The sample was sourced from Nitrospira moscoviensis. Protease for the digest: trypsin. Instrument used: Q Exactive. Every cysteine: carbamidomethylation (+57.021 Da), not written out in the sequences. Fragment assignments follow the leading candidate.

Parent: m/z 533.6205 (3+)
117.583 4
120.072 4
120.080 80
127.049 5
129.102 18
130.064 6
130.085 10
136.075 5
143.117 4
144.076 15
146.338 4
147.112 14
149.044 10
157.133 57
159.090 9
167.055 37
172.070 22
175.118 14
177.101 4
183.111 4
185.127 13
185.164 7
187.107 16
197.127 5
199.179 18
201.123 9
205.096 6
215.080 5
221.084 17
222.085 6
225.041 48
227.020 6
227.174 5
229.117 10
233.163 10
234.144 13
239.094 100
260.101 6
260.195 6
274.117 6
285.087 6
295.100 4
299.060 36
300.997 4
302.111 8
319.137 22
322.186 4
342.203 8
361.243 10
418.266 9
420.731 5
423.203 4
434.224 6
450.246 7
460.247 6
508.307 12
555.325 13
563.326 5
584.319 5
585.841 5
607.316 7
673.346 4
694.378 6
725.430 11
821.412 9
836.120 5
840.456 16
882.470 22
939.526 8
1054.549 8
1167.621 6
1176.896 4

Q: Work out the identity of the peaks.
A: y1+ +K (147.112), y2+ +S (234.144), y4+ +AL (418.266), y5+ +H (555.325), y7+ +GL (725.430), y8+ +D (840.456), y8++ (420.731), y9+ +V (939.526), y10+ +D (1054.549), y11+ +L (1167.621), y11++ (584.319), b2+ +NG (172.070), b3+ +F (319.137), y1-H2O+ (129.102), y1-NH3+ (130.085), y4-NH3++ (201.123), b3-NH3+ (302.111), a2+ (144.076), LHA internal (322.186), LLD internal (342.203), imm F (120.080)

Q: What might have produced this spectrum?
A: NGFLLDVDGLHALSK
Match probability: 99%
Alternatives: none

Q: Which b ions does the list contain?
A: b2 and b3.

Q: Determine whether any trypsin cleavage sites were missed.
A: No site was missed.

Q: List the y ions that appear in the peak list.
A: y1, y2, y4, y5, y7, y8, y9, y10 and y11.

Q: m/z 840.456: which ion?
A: The peak at m/z 840.456 is assigned to y8+, which represents the last 8 residues (DGLHALSK), charge 1+.